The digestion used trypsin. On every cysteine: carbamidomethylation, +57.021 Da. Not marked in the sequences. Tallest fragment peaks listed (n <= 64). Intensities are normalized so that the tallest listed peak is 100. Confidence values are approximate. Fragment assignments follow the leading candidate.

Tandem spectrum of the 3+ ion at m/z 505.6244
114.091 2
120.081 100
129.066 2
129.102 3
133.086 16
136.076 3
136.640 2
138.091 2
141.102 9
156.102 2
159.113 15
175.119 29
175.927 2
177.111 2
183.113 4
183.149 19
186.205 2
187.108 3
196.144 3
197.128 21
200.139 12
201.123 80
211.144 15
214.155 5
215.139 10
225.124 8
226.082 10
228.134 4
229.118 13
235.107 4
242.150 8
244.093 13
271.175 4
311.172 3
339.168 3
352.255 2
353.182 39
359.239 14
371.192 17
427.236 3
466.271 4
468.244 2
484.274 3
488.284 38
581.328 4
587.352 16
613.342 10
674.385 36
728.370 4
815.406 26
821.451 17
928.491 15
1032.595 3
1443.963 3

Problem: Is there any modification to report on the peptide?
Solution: No, none.

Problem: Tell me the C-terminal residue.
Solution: Arginine (R).

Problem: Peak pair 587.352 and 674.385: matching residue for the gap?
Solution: Gap of 87.033 observed, consistent with residue mass 87.032 for serine (S).

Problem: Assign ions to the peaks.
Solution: imm F = 120.081 | int. SV-CO = 159.113 | y_1 = 175.119 | int. IP-CO = 183.149 | int. SV = 187.108 | int. VE-CO = 201.123 | int. IP = 211.144 | int. LQ-CO = 214.155 | a_2 = 215.139 | b_2-H2O = 225.124 | int. VE = 229.118 | int. FS = 235.107 | int. LQ = 242.150 | y_2-NH3 = 271.175 | b_3-H2O = 353.182 | y_3 = 359.239 | b_3 = 371.192 | b_4-H2O = 466.271 | b_4 = 484.274 | y_4 = 488.284 | b_5 = 581.328 | y_5 = 587.352 | y_6 = 674.385 | y_7 = 821.451

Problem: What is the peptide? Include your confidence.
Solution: {"ELQIPLFSVEAIR": "99%"}

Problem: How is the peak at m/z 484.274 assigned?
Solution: For m/z 484.274, the assignment is b_4: the first 4 residues (ELQI), charge 1+.

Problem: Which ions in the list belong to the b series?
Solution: b3, b4 and b5.